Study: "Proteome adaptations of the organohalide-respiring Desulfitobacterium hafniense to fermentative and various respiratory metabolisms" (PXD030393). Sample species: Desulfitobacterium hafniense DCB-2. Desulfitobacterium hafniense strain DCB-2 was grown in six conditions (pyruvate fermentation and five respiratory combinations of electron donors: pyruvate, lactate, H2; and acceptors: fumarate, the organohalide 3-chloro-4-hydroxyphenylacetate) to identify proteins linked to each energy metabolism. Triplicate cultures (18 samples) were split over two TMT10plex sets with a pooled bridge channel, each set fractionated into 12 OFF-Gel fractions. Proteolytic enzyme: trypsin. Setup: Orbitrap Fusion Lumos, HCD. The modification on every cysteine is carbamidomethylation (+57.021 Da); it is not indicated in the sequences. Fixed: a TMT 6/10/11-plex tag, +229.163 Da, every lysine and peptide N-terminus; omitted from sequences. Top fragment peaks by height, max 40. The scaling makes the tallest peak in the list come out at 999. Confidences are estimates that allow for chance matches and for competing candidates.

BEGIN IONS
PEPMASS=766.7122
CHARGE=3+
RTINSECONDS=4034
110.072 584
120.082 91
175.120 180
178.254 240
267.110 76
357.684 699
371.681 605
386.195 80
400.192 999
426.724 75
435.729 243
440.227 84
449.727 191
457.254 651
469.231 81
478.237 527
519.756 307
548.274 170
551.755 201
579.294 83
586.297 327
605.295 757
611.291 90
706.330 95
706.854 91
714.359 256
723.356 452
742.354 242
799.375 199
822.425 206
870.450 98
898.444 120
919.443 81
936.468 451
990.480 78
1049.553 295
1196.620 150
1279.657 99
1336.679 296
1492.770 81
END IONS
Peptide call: CGTGHGVGM[+15.9949]FLNVHEGPQR
Est. probability: 99%
Modified residues: oxidation on M9; Elemental formula: C94[13C]4H153N30[15N]O29S2; Monoisotopic mass: 2297.0996 Da; Intensity explained: 81%; Bond coverage: 14 of 18; Protein: Peptidase M24 (Dhaf_4587, B8FWU0); Location: 465-483
Explained peaks:
400.19: b6++
605.30: b4
457.25: y4
371.68: b5++
110.07: H immonium
478.24: b8++
723.36: y6
936.47: y8
586.30: y5
1336.68: y12-CH4SO
1049.55: y9
714.36: a5
742.35: b5
822.43: y7
551.76: b9++
799.38: b6
449.73: b7++
175.12: y1
548.27: b3
1196.62: y10
898.44: b7
1279.66: y11-CH4SO
870.45: a7
706.33: y6-NH3
120.08: F immonium
440.23: y4-NH3
469.23: b8-H2O++
919.44: y8-NH3
1492.77: y14-CH4SO
267.11: internal-HE